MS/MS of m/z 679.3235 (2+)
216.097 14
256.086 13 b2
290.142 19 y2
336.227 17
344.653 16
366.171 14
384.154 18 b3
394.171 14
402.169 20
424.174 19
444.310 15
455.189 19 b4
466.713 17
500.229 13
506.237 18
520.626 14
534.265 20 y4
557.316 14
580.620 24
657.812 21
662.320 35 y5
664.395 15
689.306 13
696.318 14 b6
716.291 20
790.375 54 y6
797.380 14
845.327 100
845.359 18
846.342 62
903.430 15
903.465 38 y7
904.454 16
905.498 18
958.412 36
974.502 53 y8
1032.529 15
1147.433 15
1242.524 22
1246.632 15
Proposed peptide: [Carbamyl]-PDQALQQMLDR, likely, 80%; or other, long shot, 20%
Precursor neutral mass: 1356.632 Da

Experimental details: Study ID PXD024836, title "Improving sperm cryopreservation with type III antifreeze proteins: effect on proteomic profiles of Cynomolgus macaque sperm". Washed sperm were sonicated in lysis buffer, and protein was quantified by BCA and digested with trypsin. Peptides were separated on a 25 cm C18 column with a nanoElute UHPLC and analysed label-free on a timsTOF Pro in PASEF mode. The sample: organism: Macaca fascicularis; material: sperm. Digestion was done with trypsin. Acquired on timsTOF Pro.